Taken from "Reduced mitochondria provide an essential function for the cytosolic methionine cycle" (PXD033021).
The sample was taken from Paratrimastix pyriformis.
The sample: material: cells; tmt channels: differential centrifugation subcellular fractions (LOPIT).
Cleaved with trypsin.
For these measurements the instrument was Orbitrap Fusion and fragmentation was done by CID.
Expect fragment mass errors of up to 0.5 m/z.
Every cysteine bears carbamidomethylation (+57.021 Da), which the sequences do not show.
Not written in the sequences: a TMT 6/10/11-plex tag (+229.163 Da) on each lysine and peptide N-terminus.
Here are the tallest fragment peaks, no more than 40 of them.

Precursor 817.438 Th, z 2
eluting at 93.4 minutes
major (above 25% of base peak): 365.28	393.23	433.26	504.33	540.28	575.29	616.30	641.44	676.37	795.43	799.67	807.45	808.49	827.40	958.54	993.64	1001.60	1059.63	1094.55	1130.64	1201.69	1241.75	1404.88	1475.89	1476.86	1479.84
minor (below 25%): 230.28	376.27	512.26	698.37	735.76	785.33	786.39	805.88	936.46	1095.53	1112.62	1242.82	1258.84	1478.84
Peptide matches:
  YFTGQ(deam)MTAAGK	high, 99%
PTMs: deamidation on Q5
Chemical formula: C68[13C]8H118N14[15N]2O21S
Theoretical neutral mass: 1632.8587 Da
Bonds covered: 10 of 10
Protein: NAD(P) transhydrogenase, mitochondrial (PAPYR_8461, B0F474)
Residues: 693-703
Precursor neutral mass: 1632.861 Da
Order not fixed by the main ion series: none
Ions assigned: 365.28 is a1, 376.27 is y1, 393.23 is b1, 433.26 is y2, 504.33 is y3, 512.26 is a2, 540.28 is b2, 575.29 is y4, 641.44 is b3, 676.37 is y5, 698.37 is b4, 807.45 is y6, 808.49 is p-H2O^2, 827.40 is b5, 936.46 is y7, 958.54 is b6, 993.64 is y8, 1059.63 is b7, 1094.55 is y9, 1095.53 is y9 isotope, 1112.62 is b8-H2O, 1130.64 is b8, 1201.69 is b9, 1241.75 is y10, 1242.82 is y10 isotope, 1258.84 is b10